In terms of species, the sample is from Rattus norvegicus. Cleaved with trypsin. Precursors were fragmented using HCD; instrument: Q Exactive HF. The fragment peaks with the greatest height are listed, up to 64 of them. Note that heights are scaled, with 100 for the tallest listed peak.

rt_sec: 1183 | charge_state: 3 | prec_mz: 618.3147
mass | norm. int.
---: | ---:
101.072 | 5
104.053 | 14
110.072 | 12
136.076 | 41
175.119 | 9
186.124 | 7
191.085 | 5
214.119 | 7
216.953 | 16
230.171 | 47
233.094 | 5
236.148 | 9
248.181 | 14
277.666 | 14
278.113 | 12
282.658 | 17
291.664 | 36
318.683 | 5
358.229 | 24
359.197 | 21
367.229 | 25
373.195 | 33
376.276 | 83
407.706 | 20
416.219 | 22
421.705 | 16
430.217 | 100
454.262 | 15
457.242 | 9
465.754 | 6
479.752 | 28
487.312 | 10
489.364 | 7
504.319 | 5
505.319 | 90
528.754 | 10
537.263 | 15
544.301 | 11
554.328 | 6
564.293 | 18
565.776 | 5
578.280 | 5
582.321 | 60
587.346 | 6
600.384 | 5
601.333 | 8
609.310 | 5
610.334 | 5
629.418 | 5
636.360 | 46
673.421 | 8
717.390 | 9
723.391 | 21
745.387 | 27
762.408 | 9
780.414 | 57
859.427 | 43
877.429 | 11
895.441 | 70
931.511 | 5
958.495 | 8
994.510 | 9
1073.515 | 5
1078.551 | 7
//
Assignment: (tmt)-HSQYNVDGSMEK(tmt)
Confidence: 99%
Competing matches: none
PTMs: a TMT 6/10/11-plex tag on the N-terminus and a TMT 6/10/11-plex tag on K12 | Chemical formula: C73[13C]8H127N19[15N]2O26S | Monoisotopic mass: 1851.9191 Da | Error: +1.7 ppm | Intensity explained: 79% | Measured neutral mass: 1851.922 Da | Residues the ladder does not order: none
Annotated peaks: y1 at 376.276; y2 at 505.319; y3 at 636.360; y3++ at 318.683; y4 at 723.391; y5 at 780.414; y6 at 895.441; y7 at 994.510; b1 at 367.229; b2 at 454.262; b3 at 582.321; b3++ at 291.664; b4 at 745.387; b4++ at 373.195; b5 at 859.427; b5++ at 430.217; b6 at 958.495; b6++ at 479.752; b7 at 1073.515; b7++ at 537.263; b8++ at 565.776; y2-H2O at 487.312; y5-H2O at 762.408; y6-H2O at 877.429; b3-H2O++ at 282.658; b5-NH3++ at 421.705; b7-NH3++ at 528.754; a3 at 554.328; a4 at 717.390; internal NV-CO at 186.124; internal NV at 214.119; internal YN at 278.113; immonium Q at 101.072; immonium M at 104.053; immonium H at 110.072; immonium Y at 136.076; cleaved tag at 230.171